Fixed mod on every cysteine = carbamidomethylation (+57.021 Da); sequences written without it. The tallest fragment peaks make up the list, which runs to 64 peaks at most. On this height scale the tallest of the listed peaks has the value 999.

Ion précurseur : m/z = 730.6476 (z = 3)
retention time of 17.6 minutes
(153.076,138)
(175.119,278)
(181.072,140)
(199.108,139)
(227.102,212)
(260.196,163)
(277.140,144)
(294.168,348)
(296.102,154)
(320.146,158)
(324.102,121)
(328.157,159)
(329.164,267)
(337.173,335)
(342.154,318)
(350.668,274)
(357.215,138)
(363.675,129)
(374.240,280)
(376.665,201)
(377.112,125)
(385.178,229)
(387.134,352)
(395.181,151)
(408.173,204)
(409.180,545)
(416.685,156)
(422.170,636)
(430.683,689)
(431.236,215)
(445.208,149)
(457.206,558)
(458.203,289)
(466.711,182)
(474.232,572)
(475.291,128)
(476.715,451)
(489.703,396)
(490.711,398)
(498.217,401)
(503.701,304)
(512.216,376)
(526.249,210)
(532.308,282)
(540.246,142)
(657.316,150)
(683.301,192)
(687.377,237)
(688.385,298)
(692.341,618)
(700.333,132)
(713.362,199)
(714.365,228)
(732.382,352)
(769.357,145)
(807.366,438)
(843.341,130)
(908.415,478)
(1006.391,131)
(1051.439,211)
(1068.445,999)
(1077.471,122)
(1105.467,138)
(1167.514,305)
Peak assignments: 260.196 y2 +LK | 374.240 y3 +N | 475.291 y4 +T | 532.308 y5 +G | 692.341 y6 +C | 807.366 y7 +D | 908.415 y8 +T | 1068.445 y9 +C | 1167.514 y10 +V | 181.072 b1 +(+43.01)-H | 337.173 b2 +R | 474.232 b3 +H | 700.333 b5 +PE | 350.668 b5^2 | 430.683 b6^2 +C | 512.216 b7^2 +Y | 357.215 y3-NH3 | 395.181 y7-H2O^2 | 320.146 b2-NH3 | 457.206 b3-NH3 | 277.140 b4-H2O^2 | 683.301 b5-NH3 | 342.154 b5-NH3^2 | 422.170 b6-NH3^2 | 1006.391 b7-NH3 | 503.701 b7-NH3^2 | 1105.467 b8-NH3 | 153.076 a1 | 199.108 int. PE-CO | 227.102 int. PE | 294.168 int. RH | 324.102 int. CY | 377.112 int. CTD | 387.134 int. PEC
Suggested sequence: (+43.01)-HRHPECYVCTDCGTNLK (0.99)
Mods: carbamylation on the N-terminus | Molecular formula: C88H136N30O30S3 | Calculated mass: 2188.9201 Da | Source protein: PDZ and LIM domain protein 1 (PDLIM1, O00151) | Species: Homo sapiens | Neutral mass: 2188.921 Da

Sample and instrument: The sample was obtained from Homo sapiens. The sample: material: lung tissue; clinical group: lung squamous cell carcinoma tumor; method: label-free LC-MS/MS, Q Exactive, basic reversed-phase fractionation; fraction: bRPLC fraction 07. Protein digestion was performed with trypsin. Fragmentation | HCD.